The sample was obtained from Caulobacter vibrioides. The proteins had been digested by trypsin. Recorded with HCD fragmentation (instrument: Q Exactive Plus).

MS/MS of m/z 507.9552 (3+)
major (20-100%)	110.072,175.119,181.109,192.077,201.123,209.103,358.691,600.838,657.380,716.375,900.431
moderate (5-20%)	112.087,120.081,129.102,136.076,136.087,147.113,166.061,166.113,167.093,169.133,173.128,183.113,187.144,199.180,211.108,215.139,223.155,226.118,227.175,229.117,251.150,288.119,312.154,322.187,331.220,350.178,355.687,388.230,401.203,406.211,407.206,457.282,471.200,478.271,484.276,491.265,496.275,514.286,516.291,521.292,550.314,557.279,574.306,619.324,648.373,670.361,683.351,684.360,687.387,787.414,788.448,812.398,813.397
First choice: AHLTGELLIGGERR
Chance of being right: 0.99
Mods: none | Matched intensity: 53% | Bonds covered: 9 of 13 | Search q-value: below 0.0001 | Species: Caulobacter vibrioides | Order not shown by the fragments: G5-E6, G10-E12
Annotation:
110.072 → imm H
112.087 → imm R-NH3
166.113 → y2++
175.119 → y1
181.109 → a2
187.144 → internal-LT-CO
199.180 → internal-LL-CO
209.103 → b2
215.139 → internal-LT
223.155 → internal-HL-CO
227.175 → internal-LL
251.150 → internal-HL
288.119 → internal-TGE
322.187 → b3
331.220 → y2
401.203 → internal-LTGE
457.282 → y8++
484.276 → y13+++
550.314 → y10++
557.279 → y5-NH3
574.306 → y5
600.838 → y11++
648.373 → y12-H2O++
657.380 → y12++
670.361 → y6-NH3
687.387 → y6